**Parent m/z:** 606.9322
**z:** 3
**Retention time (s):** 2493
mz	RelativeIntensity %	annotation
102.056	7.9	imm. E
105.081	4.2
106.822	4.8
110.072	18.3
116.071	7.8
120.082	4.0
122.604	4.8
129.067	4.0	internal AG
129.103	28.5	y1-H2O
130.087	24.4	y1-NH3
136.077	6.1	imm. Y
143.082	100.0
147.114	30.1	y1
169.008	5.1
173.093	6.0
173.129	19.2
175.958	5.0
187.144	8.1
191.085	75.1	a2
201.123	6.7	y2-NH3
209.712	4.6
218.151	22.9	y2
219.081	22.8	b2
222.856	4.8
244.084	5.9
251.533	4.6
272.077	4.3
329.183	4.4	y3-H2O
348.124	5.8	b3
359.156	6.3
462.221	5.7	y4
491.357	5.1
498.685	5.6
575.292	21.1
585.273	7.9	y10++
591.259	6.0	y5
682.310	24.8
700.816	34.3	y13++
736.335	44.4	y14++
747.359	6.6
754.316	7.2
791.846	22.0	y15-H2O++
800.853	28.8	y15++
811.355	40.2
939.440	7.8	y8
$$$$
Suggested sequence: SMEAGSSTEGKYEDEAK
Estimated probability: 0.98
Could also be: none
Modified residues: none
Theoretical neutral mass: 1817.7625 Da
Matched intensity: 55%
Bonds covered: 9 of 16
Organism: Homo sapiens

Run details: The biological material was derived from Homo sapiens. Recorded for this sample: method: Q Exactive, LC-MS/MS. Protease for the digest: trypsin. The spectra were recorded with HCD fragmentation.